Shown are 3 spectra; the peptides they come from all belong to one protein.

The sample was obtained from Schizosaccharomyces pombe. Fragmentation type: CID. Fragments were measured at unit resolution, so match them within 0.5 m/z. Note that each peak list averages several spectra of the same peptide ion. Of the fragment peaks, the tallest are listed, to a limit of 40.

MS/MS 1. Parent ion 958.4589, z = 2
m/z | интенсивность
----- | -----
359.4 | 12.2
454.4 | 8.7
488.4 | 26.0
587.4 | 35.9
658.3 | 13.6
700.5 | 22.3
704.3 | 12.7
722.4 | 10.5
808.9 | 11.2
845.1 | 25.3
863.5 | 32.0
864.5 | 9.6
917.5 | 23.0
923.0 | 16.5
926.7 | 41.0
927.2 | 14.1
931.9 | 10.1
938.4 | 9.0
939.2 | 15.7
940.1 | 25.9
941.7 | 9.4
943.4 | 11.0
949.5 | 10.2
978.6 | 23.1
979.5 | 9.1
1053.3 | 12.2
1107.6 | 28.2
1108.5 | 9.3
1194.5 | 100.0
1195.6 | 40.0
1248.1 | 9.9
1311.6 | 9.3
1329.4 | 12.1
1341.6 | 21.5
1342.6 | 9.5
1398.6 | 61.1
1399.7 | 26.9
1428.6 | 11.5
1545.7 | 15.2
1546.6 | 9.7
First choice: LGEAM[+15.9949]GFSEDYIVEALR
Estimated confidence: 99%
Fragment ions: 359.4 = y3; 488.4 = y4; 587.4 = y5; 700.5 = y6; 704.3 = b7-H2O; 722.4 = b7; 808.9 = y14²⁺; 863.5 = y7; 864.5 = y7 M+1; 938.4 = b9; 949.5 = precursor-H2O²⁺; 978.6 = y8; 979.5 = y8 M+1; 1053.3 = b10; 1107.6 = y9; 1108.5 = y9 M+1; 1194.5 = y10; 1195.6 = y10 M+1; 1311.6 = b12-H2O; 1329.4 = b12; 1341.6 = y11; 1342.6 = y11 M+1; 1398.6 = y12; 1399.7 = y12 M+1; 1428.6 = b13; 1545.7 = y13; 1546.6 = y13 M+1

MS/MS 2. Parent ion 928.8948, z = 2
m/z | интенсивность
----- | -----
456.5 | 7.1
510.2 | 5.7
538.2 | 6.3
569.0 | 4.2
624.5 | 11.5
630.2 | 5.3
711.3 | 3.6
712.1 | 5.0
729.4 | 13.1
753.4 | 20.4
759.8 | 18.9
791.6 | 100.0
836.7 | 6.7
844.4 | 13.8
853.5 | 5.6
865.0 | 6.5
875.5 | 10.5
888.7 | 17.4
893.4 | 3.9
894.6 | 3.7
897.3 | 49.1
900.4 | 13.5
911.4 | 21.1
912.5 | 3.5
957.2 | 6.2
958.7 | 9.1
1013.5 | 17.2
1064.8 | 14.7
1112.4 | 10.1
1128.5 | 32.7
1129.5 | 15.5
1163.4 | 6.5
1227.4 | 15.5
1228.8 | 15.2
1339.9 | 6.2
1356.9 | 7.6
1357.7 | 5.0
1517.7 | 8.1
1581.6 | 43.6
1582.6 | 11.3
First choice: M[+15.9949]QPQEVDLM[+15.9949]ENSTM[+15.9949]R
Estimated confidence: 99%
Fragment ions: 510.2 = y4; 624.5 = y5; 630.2 = b5; 711.3 = b6-H2O; 729.4 = b6; 753.4 = y6; 791.6 = y13²⁺; 844.4 = b7; 900.4 = y7; 1013.5 = y8; 1128.5 = y9; 1129.5 = y9 M+1; 1227.4 = y10; 1517.7 = b13-H2O; 1581.6 = y13; 1582.6 = y13 M+1

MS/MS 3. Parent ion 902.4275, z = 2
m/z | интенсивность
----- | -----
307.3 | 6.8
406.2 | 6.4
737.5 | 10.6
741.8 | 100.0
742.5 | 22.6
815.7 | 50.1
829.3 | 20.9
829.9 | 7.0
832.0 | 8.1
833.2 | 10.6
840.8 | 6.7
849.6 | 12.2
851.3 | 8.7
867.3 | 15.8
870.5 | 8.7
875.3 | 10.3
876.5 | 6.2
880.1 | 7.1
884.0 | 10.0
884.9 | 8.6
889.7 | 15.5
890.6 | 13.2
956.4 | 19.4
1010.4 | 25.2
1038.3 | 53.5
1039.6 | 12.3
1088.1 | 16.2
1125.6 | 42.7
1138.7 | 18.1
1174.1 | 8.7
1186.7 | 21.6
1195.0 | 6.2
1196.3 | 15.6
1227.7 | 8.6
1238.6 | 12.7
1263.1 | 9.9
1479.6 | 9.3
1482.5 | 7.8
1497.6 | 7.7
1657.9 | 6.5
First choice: SSFPFLDLC[+57.0215]AM[+15.9949]LVC[+57.0215]K
Estimated confidence: 99%
Fragment ions: 307.3 = y2; 406.2 = y3; 737.5 = y6; 741.8 = y12²⁺; 815.7 = y13²⁺; 889.7 = b8-H2O; 1010.4 = y8; 1039.6 = a9; 1125.6 = y9; 1138.7 = b10; 1238.6 = y10; 1479.6 = b13-H2O; 1497.6 = b13; 1657.9 = b14

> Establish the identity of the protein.
SNF1-like protein kinase ssp2 (ssp2, O74536).

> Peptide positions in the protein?
MQPQEVDLMENSTMR (1-15), LGEAMGFSEDYIVEALR (312-328), SSFPFLDLCAMLVCK (558-572).

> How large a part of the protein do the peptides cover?
Residues covered: 47; residues in the protein: 576; coverage: 8%.